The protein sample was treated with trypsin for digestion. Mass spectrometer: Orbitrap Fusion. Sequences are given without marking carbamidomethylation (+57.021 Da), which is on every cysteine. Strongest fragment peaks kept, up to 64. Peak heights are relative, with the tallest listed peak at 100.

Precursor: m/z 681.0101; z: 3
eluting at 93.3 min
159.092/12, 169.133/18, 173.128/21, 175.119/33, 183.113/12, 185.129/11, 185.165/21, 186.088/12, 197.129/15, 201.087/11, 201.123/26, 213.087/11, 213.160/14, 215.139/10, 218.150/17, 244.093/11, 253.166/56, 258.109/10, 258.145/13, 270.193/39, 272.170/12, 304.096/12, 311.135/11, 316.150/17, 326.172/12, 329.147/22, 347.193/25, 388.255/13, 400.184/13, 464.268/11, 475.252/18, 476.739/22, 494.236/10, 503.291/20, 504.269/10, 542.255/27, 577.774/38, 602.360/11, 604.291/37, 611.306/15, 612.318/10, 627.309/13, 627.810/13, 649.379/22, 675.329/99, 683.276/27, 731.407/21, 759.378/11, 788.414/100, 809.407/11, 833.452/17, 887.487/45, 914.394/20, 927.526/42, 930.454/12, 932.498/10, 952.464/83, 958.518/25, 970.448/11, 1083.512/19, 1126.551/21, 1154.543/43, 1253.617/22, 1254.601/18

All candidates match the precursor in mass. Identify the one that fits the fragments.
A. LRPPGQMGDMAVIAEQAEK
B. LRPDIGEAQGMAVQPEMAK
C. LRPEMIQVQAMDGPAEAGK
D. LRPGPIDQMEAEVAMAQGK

LRPPGQMGDMAVIAEQAEK, listed as A. b and y ions with a match: 17 for A, 2 for B, 2 for C and 1 for D.

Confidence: very strong, 99%
Assignments: 175.119 [b3-H2O^2], 185.129 [internal IA], 185.165 [internal VI-CO], 186.088 [internal GQ], 201.087 [internal AE], 213.160 [internal VI], 253.166 [b2-NH3], 258.109 [internal EQ], 258.145 [y2-H2O], 270.193 [b2], 304.096 [internal MGD], 311.135 [internal AEQ-H2O], 329.147 [internal AEQ], 347.193 [y3], 400.184 [internal AEQA], 475.252 [y4], 476.739 [b9^2], 542.255 [b10^2], 577.774 [b11^2], 604.291 [y5], 627.309 [b12^2], 627.810 [b12^2 isotope], 649.379 [b6], 675.329 [y6], 788.414 [y7], 887.487 [y8], 952.464 [b9], 958.518 [y9], 1083.512 [b10], 1126.551 [a11], 1154.543 [b11], 1253.617 [b12]
Further peaks fit a co-eluting peptide: AGHEVTGFDMAPVEVAGVTR [z=3] - 494.236 [b5], 503.291 [y5], 602.360 [y6], 731.407 [y7], 914.394 [b9], 927.526 [y9]